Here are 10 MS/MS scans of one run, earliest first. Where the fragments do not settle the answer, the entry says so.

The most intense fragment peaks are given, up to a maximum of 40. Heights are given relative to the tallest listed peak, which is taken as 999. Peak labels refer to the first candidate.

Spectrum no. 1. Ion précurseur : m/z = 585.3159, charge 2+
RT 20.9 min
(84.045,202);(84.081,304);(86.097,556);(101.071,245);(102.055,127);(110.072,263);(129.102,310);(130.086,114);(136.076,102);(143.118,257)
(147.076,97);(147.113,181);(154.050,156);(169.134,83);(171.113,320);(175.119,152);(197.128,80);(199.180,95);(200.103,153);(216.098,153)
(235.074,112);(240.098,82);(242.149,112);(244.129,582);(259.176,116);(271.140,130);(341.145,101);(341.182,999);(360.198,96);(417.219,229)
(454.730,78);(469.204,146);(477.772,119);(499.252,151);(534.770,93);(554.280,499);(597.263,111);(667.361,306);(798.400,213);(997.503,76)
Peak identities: 175.119 is y1+ +R; 360.198 is y4+ +GGA; 417.219 is y5+ +G; 554.280 is y6+ +H; 667.361 is y7+ +L; 798.400 is y8+ +M; 997.503 is y10+ +AQ; 499.252 is y10++; 534.770 is y11++ +A; 171.113 is b2+ +VA; 242.149 is b3+ +A; 143.118 is a2+; 200.103 is int(AQ); 271.140 is int(AAQ); 84.045 is imm Q-NH3; 86.097 is imm L/I; 101.071 is imm Q; 110.072 is imm H
Candidates, best first: {"VAAQMLHGGGAR at M+2": 0.90}

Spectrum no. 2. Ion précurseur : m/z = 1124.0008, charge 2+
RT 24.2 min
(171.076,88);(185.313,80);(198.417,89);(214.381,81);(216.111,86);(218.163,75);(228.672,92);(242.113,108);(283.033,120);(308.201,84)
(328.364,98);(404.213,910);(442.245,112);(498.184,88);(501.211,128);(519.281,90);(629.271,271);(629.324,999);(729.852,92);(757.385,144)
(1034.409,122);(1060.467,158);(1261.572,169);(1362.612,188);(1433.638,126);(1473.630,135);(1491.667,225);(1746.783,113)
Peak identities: 404.213 is y4+; 629.324 is y7+ +PGA; 757.385 is y9+ +GA; 1261.572 is y15+; 1362.612 is y16+ +T; 1433.638 is y17+ +A; 1746.783 is y21+; 242.113 is b3+ +GAP(+15.99); 501.211 is b6+ +GAM; 629.271 is b8+ +GA; 1473.630 is y18-NH3+; 171.076 is int(P(+15.99)G)
Candidates, best first: {"GAP(+15.99)GAMGAQGATGESGSSGAPGAP(+15.99)GSK": 0.35, "anything else": 0.65}

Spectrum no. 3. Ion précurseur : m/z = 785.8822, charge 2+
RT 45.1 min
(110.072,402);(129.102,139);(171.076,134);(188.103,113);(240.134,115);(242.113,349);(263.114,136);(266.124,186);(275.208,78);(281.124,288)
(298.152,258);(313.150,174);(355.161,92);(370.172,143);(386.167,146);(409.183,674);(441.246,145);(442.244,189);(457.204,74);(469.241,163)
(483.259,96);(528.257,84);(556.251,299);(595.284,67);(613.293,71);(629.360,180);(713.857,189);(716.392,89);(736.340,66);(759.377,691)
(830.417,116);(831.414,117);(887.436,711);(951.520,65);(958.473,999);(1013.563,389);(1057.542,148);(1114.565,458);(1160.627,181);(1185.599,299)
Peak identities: 442.244 is y4+; 759.377 is y7+ +P(+15.99)GF; 830.417 is y8+ +A; 887.436 is y9+ +G; 958.473 is y10+ +A; 1057.542 is y11+ +V; 1114.565 is y12+ +G; 1185.599 is y13+ +A; 713.857 is y16++ +P(+15.99)GA; 386.167 is b5+; 457.204 is b6+ +A; 613.293 is b8+ +GV; 595.284 is b8-H2O+; 171.076 is int(P(+15.99)G); 242.113 is int(P(+15.99)GA); 313.150 is int(P(+15.99)GAA); 370.172 is int(P(+15.99)GAAG); 469.241 is int(P(+15.99)GAAGV); 831.414 is y8+ M+1
Candidates, best first: {"GSP(+15.99)GAAGVAGAP(+15.99)GFP(+15.99)GPR": 0.55, "anything else": 0.45}

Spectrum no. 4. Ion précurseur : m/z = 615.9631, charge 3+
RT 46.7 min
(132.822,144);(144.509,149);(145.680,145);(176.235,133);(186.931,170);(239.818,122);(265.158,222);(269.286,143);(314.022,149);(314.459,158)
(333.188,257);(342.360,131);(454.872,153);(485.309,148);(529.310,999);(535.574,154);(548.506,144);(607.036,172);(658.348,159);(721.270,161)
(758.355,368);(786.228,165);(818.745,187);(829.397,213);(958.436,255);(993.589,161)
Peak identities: 333.188 is y3+ +TGR; 529.310 is y5+ +PV; 265.158 is y5++; 658.348 is y6+ +E; 758.355 is b8+; 829.397 is b9+ +A; 958.436 is b10+ +E
Candidates, best first: {"VN(-17.03)GNHGPVAETEEPVTGR": 0.20, "VNGN(-17.03)HGPVAETEEPVTGR": 0.20, "anything else": 0.60}
Positional isomers that this scan does not fully resolve.

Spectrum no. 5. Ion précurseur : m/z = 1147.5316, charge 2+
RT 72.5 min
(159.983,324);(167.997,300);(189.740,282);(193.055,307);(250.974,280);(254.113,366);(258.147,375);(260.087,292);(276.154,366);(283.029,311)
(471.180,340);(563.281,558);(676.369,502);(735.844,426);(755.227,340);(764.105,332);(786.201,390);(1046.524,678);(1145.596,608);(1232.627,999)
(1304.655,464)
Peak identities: 276.154 is y2+ +EK; 563.281 is y4+ +TW; 676.369 is y5+ +L; 1046.524 is y8+ +QNQ; 1145.596 is y9+ +V; 1232.627 is y10+ +S; 258.147 is y2-H2O+; 471.180 is b5-H2O+; 260.087 is int(SGD)
Candidates, best first: {"QTSGDTNTDAASVQNQLTWEK": 0.90}

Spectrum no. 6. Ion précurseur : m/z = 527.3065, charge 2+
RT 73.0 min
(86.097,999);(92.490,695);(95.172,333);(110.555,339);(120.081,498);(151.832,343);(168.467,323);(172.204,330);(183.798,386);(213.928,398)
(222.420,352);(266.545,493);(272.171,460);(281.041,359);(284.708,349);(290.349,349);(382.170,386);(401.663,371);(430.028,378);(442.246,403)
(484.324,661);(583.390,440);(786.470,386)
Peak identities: 272.171 is y2+ +PR; 484.324 is y4+ +VL; 583.390 is y5+ +V; 86.097 is imm L/I
Candidates, best first: {"ASPSQVVLPR": 0.80, "anything else": 0.20}

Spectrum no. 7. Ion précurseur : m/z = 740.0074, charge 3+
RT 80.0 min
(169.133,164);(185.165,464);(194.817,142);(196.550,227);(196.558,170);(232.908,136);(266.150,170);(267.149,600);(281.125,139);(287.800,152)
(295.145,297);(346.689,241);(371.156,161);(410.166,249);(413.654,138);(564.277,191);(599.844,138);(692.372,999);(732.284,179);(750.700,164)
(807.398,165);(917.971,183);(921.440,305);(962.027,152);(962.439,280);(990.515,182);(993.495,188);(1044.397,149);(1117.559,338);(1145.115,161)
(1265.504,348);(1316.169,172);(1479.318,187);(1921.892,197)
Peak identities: 692.372 is y5+; 346.689 is y5++; 807.398 is y6+ +N(+0.98); 921.440 is y7+ +N; 1117.559 is y9+ +PV; 962.439 is y17++; 295.145 is b2+ +FF; 267.149 is a2+; 371.156 is int(PGSE)
Candidates, best first: {"FFGPGSEYDTPVNN(+0.98)PYREK": 0.90}

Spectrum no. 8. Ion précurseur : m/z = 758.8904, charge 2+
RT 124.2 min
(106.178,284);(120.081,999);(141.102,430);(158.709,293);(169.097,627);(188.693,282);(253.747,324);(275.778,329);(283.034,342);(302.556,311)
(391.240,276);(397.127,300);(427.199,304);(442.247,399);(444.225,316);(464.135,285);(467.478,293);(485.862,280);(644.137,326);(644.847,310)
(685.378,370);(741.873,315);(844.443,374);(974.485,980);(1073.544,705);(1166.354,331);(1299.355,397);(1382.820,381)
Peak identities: 685.378 is y5+; 974.485 is y8+ +MSA; 1073.544 is y9+ +V; 169.097 is b2+ +AP; 444.225 is b4+ +FQ; 427.199 is b4-NH3+; 141.102 is a2+; 120.081 is imm F
Candidates, best first: {"APFQVMSAPNWLR": 0.85, "anything else": 0.15}

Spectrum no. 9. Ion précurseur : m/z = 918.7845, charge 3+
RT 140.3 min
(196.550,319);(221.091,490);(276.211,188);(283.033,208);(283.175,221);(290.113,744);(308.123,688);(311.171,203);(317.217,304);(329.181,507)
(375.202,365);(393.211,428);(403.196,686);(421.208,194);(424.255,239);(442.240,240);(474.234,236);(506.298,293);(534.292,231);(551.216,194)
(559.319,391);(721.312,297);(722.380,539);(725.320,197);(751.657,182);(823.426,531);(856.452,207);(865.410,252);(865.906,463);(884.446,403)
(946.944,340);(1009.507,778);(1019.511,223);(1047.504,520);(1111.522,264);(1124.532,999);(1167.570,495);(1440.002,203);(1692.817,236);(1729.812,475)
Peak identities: 317.217 is y3+ +GIK; 559.319 is y5+ +NQ; 722.380 is y6+ +Y; 823.426 is y7+ +T; 1009.507 is y8+ +W; 1729.812 is y16+; 865.410 is y16++; 946.944 is y17++ +Y; 1167.570 is y21++; 221.091 is b2+ +YG; 308.123 is b3+ +S; 421.208 is b4+ +I; 534.292 is b5+ +I; 290.113 is b3-H2O+; 403.196 is b4-H2O+; 393.211 is a4+; 506.298 is a5+; 311.171 is int(INT-H2O); 329.181 is int(INT); 865.906 is y16++ M+1
Candidates, best first: {"YGSIINTIYPASGGTIDWTYNQGIK, carrying a sodium ion in place of a proton (+21.982 Da) at an undetermined site": 0.40, "anything else": 0.60}

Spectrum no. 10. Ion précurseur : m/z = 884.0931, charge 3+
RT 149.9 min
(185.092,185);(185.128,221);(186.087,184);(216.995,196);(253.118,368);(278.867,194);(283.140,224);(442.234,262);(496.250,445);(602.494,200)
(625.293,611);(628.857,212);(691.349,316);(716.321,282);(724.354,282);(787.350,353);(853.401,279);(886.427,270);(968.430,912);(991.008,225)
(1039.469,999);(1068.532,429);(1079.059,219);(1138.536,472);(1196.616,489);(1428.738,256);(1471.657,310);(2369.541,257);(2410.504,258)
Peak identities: 253.118 is y2+ +FS; 496.250 is y4+ +SR; 625.293 is y5+ +E; 724.354 is y6+ +V; 853.401 is y7+ +E; 968.430 is y8+ +D; 1039.469 is y9+ +A; 1138.536 is y10+ +V; 186.087 is b2+ +NA; 283.140 is b3+ +P; 1068.532 is b12+; 185.092 is int(PS); 185.128 is int(LA)
Candidates, best first: {"NAPSPAATSSLAIAEMVADEVESRFS": 0.90}

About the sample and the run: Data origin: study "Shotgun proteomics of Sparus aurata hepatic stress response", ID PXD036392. The sample is from Sparus aurata. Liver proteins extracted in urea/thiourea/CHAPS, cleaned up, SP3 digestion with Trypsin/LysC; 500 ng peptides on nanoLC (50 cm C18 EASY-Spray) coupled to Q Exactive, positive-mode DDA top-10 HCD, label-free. Sample details: material: liver; trial: hypoxia; time: 48 h. The protease here was trypsin. MS instrument: Q Exactive.